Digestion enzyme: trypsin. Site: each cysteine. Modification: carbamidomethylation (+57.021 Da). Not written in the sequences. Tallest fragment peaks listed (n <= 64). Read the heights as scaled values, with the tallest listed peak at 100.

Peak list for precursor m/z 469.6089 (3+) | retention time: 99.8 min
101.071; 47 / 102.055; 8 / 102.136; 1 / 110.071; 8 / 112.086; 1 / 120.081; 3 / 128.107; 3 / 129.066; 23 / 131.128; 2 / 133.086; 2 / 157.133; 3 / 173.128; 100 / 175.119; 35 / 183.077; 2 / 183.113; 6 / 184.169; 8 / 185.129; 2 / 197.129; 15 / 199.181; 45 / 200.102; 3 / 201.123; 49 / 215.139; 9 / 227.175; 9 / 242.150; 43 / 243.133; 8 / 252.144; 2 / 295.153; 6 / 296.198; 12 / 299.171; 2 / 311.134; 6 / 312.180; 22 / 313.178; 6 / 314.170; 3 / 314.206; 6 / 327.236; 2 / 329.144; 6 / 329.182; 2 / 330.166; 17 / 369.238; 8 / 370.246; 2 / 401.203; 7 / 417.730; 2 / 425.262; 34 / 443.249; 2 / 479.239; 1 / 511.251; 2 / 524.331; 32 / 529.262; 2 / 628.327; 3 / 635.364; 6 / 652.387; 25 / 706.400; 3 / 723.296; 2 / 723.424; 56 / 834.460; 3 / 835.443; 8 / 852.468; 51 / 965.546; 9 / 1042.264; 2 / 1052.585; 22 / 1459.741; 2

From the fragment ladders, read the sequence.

The precursor m/z of 469.6089 at charge 3+ translates to a neutral mass of 1405.805 Da.

With water plus a proton (19.018) as the starting point, the y ladder from the C-terminus reads:
y1 175.119: +156.101 = R
y2 312.180: +137.061 = H
y3 425.262: +113.082 = L/I
y4 524.331: +99.069 = V
y5 652.387: +128.056 = Q
y6 723.424: +71.037 = A
y7 852.468: +129.044 = E
y8 965.546: +113.078 = L/I
y9 1052.585: +87.039 = S
From the final y ion to the whole peptide (MH+): 354.23 = a gap, left open

We read the b series from the N-terminus, starting from a proton (1.007):
b? 129.066: +128.059 = possibly Q, or A + G (order not shown)
b? 242.150: +113.084 = L/I

Joining the ladders at b 242.150 and y 1052.585: 113.08 = L/I

From these steps alone: [gap 128.059]LLSLEAQVLHR. L is written for L/I.

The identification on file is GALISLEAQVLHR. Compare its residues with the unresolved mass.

128.059 = GA (calculated 128.059)
Peptide mass: 1405.804 Da (calculated).

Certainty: 99%
Assigned peaks:
175.119,y1
312.180,y2
425.262,y3
524.331,y4
652.387,y5
723.424,y6
852.468,y7
965.546,y8
1052.585,y9
129.066,b2
242.150,b3
295.153,y2-17
635.364,y5-17
706.400,y6-17
834.460,y7-18
835.443,y7-17
417.730,y7-18^2+
101.071,a2
157.133,int. AL-28
173.128,int. IS-28
183.113,int. IS-18
185.129,int. AL
199.181,int. LI-28
200.102,int. AQ
201.123,int. IS
215.139,int. LE-28
227.175,int. LI
243.133,int. LE
296.198,int. LIS-18
299.171,int. AQV
311.134,int. EAQ-18
314.170,int. LEA
314.206,int. LIS
329.144,int. EAQ
330.166,int. SLE
401.203,int. SLEA
443.249,int. ISLE
102.055,imm. E
110.071,imm. H
112.086,imm. R-17